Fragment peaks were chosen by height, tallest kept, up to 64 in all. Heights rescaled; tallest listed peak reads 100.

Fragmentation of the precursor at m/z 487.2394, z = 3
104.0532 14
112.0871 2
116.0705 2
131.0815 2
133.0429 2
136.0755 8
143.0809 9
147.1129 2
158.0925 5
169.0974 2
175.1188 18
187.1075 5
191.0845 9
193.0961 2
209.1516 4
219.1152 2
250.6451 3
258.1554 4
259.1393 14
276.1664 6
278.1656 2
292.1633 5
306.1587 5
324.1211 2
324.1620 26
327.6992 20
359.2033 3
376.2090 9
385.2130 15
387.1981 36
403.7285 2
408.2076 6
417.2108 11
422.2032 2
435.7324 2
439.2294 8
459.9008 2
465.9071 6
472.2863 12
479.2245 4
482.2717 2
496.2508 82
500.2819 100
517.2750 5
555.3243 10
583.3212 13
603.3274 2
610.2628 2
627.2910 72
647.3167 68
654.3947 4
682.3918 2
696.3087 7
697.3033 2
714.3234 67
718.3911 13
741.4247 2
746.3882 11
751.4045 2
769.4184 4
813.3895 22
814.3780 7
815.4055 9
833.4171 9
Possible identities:
1) RTELM[+15.9949]VSMGYTR	0.99
Modifications: oxidation on M5
Formula: C60H102N18O20S2
Calculated mass: 1458.6959 Da
Error: +0.3 ppm
Intensity explained: 84%
From protein: Serine/threonine-protein kinase MARK2 (MARK2, Q7KZI7)
Interpreted peaks: {"500.2819": "b4+", "496.2508": "y4+", "627.2910": "y5+", "647.3167": "b5+", "714.3234": "y6+", "387.1981": "b3+", "324.1620": "b5++", "813.3895": "y7+", "175.1188": "y1+", "259.1393": "y2-NH3+", "104.0532": "imm(M)", "583.3212": "b5-CH4SO+", "718.3911": "a6+", "472.2863": "a4+", "746.3882": "b6+", "417.2108": "b7++", "815.4055": "b7-H2O+", "833.4171": "b7+", "439.2294": "y3+", "136.0755": "imm(Y)", "696.3087": "y6-H2O+", "465.9071": "precursor-CH4SO+++", "276.1664": "y2+", "408.2076": "b7-H2O++", "187.1075": "int(VS)", "158.0925": "y1-NH3+", "479.2245": "y4-NH3+", "769.4184": "b7-CH4SO+", "258.1554": "b2+", "359.2033": "a3+", "250.6451": "b4++", "169.0974": "int(VS-H2O)", "697.3033": "y6-NH3+", "112.0871": "imm(R-NH3)", "422.2032": "y3-NH3+", "682.3918": "b6-CH4SO+", "482.2717": "b4-H2O+", "610.2628": "y5-NH3+"}

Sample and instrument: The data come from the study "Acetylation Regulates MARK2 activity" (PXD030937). The sample was obtained from Homo sapiens. Digestion: trypsin. Fragment spectra were generated by HCD and measured on Q Exactive HF.